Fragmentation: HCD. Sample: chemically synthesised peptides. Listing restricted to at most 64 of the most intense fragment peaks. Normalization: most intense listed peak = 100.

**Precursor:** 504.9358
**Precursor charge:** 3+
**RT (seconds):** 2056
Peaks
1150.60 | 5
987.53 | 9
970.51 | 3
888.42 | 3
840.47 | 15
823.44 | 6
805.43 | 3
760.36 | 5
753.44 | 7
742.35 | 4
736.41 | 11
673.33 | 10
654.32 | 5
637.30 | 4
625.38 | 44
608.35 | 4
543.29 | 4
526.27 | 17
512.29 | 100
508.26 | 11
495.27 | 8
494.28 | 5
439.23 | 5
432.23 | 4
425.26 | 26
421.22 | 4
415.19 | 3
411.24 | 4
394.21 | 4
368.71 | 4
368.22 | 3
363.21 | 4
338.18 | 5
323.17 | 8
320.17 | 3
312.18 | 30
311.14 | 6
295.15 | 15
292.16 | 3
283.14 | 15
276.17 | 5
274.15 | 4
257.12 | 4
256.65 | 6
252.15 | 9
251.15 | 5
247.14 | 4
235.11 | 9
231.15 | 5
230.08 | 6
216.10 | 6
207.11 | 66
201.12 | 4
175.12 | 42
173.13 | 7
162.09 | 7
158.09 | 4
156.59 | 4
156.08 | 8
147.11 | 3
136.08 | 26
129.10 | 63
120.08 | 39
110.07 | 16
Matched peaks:
175.12	y_1
312.18	y_2
156.59	y_2^2
425.26	y_3
512.29	y_4
256.65	y_4^2
625.38	y_5
753.44	y_6
840.47	y_7
987.53	y_8
1150.60	y_9
235.11	b_2
526.27	b_4
673.33	b_5
760.36	b_6
888.42	b_7
158.09	y_1-17
295.15	y_2-17
494.28	y_4-18
495.27	y_4-17
608.35	y_5-17
736.41	y_6-17
368.22	y_6-18^2
368.71	y_6-17^2
823.44	y_7-17
970.51	y_8-17
508.26	b_4-18
742.35	b_6-18
207.11	a_2
173.13	int LS-28
201.12	int LS
216.10	int SQ
251.15	int IH
276.17	int FK
283.14	int YF-28
292.16	int KY
311.14	int YF
320.17	int SIH-18
338.18	int SIH
439.23	int FKY
110.07	H immonium
120.08	F immonium
136.08	Y immonium
Leading candidate: SFKYFSQLSIHR - 99%
Molecular formula: C71H105N19O18; Calculated mass: 1511.7885 Da; Precursor mass error: -1.9 ppm; Explained intensity: 80%; Bonds covered: 10 of 11; Residues whose order the peaks leave open: S1-F2